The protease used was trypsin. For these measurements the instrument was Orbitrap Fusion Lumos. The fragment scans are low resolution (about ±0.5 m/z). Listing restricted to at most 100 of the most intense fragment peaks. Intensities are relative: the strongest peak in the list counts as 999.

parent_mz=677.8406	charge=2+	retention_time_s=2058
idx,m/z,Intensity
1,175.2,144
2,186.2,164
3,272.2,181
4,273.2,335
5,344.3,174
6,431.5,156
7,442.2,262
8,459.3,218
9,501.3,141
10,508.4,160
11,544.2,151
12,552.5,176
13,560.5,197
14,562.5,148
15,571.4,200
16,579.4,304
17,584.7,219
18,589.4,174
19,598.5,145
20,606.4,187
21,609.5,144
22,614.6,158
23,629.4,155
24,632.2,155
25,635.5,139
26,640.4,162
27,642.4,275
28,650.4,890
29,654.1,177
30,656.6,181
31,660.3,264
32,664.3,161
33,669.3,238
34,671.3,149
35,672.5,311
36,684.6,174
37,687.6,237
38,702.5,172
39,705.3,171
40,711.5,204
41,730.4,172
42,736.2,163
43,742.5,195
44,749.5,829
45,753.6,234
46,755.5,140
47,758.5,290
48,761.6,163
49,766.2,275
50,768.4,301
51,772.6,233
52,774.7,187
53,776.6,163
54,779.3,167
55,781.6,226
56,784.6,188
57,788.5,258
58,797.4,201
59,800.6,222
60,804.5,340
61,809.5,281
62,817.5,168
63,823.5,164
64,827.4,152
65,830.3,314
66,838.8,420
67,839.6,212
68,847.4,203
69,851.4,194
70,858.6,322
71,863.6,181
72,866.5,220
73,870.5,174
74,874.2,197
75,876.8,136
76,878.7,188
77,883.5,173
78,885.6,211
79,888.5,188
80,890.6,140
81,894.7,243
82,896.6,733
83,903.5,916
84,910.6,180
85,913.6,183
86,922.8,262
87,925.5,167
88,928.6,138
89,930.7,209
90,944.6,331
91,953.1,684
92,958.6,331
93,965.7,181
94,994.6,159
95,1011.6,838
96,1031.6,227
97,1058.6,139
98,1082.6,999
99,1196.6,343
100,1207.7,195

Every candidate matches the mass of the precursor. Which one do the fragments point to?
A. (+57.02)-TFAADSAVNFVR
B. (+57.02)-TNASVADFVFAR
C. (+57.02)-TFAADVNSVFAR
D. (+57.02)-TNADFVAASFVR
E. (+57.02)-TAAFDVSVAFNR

D
Matched b and y fragment ions: 5 for A, 9 for B, 6 for C, 17 for D and 5 for E.

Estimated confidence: 0.85
Matched peaks: y1 175.2, y4 508.4, y5 579.4, y6 650.4, y7 749.5, y8 896.6, y9 1011.6, y10 1082.6, y11 1196.6, b2 273.2, b3 344.3, b4 459.3, b5 606.4, b6 705.3, b8 847.4, y9-NH3 994.6, b4-NH3 442.2